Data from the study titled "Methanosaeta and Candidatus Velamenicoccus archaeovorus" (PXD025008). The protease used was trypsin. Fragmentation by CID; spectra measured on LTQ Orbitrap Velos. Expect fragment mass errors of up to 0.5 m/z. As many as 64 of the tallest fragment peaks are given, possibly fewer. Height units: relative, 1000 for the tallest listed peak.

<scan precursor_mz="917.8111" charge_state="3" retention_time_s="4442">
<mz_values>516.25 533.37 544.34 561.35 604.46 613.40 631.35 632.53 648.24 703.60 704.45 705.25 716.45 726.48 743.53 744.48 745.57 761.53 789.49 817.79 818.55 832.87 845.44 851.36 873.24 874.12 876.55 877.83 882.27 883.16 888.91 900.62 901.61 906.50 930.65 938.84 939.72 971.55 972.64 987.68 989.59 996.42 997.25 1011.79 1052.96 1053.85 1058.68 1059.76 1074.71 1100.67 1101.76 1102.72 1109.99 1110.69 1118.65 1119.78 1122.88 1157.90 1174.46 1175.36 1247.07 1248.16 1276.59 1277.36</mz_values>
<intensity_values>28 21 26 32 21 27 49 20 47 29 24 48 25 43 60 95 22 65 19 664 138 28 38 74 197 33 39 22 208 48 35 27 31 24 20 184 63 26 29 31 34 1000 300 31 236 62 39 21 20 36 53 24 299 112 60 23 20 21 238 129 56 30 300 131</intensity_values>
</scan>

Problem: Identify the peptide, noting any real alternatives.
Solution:
* SIGFENIDLEPEIHVQNIVASADLK (prob. 99%)

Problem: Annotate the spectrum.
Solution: 996.42 [y18++], 817.79 [y15++], 1109.99 [b20++ or y20++], 1174.46 [y21++], 1052.96 [y19++], 882.27 [y16++], 873.24 [y16-H2O++], 938.84 [y17++], 744.48 [b7-NH3+], 761.53 [b7+], 1118.65 [b10+], 876.55 [b8+], 1058.68 [y10+], 989.59 [b9+], 1119.78 [b10+ isotope], 745.57 [b7-NH3+ isotope], 533.37 [y5+], 604.46 [y6+], 1059.76 [y10+ isotope], 930.65 [y9+], 1074.71 [b19++]

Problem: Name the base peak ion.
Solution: The peak at m/z 996.42 is y18++: the last 18 residues (DLEPEIHVQNIVASADLK), charge 2+.

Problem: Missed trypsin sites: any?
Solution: It has none.